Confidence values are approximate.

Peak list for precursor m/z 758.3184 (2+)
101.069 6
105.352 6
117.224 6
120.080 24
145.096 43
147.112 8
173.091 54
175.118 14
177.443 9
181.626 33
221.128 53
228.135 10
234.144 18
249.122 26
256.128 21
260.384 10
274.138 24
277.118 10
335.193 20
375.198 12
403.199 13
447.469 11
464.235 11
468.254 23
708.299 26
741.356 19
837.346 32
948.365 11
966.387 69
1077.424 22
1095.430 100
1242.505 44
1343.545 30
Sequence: TATFEEEDEETSK, probability 99%
Mods: none
Elemental formula: C62H94N14O30
Calculated monoisotopic mass: 1514.6260 Da
Bond coverage: 10 of 12
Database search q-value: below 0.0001
What each peak is: 120.080 (imm. F); 145.096 (a2); 147.112 (y1); 173.091 (b2); 221.128 (internal TF-CO); 234.144 (y2); 249.122 (internal TF); 256.128 (b3-H2O); 274.138 (b3); 277.118 (internal FE); 335.193 (y3); 403.199 (b4-H2O); 464.235 (y4); 708.299 (y6); 837.346 (y7); 966.387 (y8); 1077.424 (y9-H2O); 1095.430 (y9); 1242.505 (y10); 1343.545 (y11)

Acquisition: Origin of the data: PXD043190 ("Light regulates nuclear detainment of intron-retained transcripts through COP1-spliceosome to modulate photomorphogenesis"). The sample originates from Arabidopsis thaliana. Conditions of this sample: genotype: DCS2 overexpression (YFP tag); treatment: immunoprecipitation bait DCS2 (YFP tag). The proteins were cleaved with trypsin. Mass spectrometer Orbitrap Fusion, fragmentation HCD.